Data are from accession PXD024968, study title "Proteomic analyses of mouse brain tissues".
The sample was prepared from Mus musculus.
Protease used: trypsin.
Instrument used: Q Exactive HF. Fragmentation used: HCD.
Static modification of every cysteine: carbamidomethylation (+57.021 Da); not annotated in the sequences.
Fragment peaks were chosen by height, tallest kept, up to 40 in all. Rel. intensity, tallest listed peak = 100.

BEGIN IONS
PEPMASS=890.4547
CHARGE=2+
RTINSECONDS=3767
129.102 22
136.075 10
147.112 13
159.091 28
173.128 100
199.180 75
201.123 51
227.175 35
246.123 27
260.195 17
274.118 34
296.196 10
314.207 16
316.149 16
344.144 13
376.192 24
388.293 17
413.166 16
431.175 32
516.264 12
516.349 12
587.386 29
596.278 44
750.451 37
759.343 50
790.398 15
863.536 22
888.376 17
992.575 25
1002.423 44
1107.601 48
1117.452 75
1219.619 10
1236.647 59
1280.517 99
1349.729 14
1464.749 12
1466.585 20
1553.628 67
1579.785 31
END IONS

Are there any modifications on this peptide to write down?
No modification to report.

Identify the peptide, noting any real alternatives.
SIDDLEDELYAQKLK (very strong, 99%)

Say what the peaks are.
129.102  y1-H2O
136.075  imm(Y)
147.112  y1
173.128  a2
201.123  b2
260.195  y2
316.149  b3
344.144  int(IDD)
388.293  y3
413.166  b4-H2O
431.175  b4
516.349  y4
587.386  y5
750.451  y6
790.398  y13^2
863.536  y7
992.575  y8
1107.601  y9
1219.619  y10-NH3
1236.647  y10
1349.729  y11
1464.749  y12
1579.785  y13
Another precursor seems to contribute: LISWYDNEYGYSNR (2+), giving b2 227.175, b3 314.207, y3 376.192, y5 596.278, y6 759.343, y8 1002.423, y9 1117.452, y10 1280.517, y11 1466.585, y12 1553.628